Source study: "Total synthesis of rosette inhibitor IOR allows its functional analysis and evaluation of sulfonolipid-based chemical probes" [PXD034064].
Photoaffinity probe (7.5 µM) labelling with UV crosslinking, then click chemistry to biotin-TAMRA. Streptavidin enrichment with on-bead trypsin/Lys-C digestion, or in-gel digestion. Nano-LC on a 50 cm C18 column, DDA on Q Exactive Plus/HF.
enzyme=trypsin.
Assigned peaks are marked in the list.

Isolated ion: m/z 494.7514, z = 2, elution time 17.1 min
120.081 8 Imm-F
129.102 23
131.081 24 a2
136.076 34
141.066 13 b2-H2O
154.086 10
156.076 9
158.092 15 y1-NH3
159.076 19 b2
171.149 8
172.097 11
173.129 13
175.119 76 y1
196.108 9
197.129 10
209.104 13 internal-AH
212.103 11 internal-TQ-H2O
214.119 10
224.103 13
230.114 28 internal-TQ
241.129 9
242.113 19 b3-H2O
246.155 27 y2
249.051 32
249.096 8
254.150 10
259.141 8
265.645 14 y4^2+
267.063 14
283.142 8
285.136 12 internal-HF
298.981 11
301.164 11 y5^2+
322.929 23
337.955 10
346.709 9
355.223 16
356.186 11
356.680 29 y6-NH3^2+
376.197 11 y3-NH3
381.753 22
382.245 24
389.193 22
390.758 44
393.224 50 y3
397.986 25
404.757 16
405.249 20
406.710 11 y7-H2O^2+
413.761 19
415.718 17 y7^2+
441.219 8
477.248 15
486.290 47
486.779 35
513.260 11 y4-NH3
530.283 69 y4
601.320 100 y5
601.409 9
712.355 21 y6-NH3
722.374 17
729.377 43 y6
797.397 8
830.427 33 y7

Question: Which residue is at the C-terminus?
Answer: R = arginine.

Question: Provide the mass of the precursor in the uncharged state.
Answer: That works out to 987.488 Da: (m/z − 1.00728) × 2.

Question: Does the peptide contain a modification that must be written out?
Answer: No, none to report.

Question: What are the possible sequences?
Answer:
- GTTQAHFAR | very high

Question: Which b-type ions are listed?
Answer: b2.